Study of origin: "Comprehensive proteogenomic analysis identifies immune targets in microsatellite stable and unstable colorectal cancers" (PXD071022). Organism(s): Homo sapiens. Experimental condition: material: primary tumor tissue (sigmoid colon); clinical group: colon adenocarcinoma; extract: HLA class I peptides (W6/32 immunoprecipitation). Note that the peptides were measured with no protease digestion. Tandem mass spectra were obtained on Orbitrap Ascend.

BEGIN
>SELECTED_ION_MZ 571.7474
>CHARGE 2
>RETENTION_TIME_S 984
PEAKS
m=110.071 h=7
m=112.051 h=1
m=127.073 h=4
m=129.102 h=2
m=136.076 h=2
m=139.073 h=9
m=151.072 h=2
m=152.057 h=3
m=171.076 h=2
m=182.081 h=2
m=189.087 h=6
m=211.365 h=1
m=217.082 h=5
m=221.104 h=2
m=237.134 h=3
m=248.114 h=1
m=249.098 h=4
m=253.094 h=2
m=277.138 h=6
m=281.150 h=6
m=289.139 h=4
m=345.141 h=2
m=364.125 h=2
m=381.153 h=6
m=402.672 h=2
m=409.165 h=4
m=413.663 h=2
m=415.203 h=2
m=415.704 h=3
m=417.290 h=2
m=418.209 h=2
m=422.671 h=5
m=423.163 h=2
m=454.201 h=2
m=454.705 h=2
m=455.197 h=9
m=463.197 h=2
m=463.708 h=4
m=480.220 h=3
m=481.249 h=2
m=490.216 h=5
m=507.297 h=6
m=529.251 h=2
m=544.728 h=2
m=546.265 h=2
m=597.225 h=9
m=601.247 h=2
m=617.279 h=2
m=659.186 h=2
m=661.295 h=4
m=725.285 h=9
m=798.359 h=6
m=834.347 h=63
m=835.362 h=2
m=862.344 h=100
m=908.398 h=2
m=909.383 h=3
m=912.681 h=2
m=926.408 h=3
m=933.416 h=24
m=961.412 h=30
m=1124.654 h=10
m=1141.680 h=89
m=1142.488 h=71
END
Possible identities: {"SEQHDQHVY": "99%"}
Mods: none; Chemical formula: C48H67N15O18; Theoretical neutral mass: 1141.4789 Da; Bond coverage: 7 of 8; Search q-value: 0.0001
Assigned peaks:
- 862.344: b7
- 1142.488: p
- 834.347: a7
- 961.412: b8
- 933.416: a8
- 455.197: y7-NH3^2+
- 597.225: b5
- 725.285: b6
- 110.071: immonium H
- 381.153: internal-QHD
- 798.359: y6
- 189.087: a2
- 281.150: y2
- 422.671: b7-H2O^2+
- 217.082: b2
- 463.708: y7^2+
- 661.295: y5
- 909.383: y7-NH3
- 926.408: y7
- 480.220: internal-DQHV
- 908.398: y7-H2O
- 454.705: y7-H2O^2+
- 182.081: y1
- 136.076: immonium Y
- 546.265: y4
- 418.209: y3
- 345.141: b3
- 423.163: b7-NH3^2+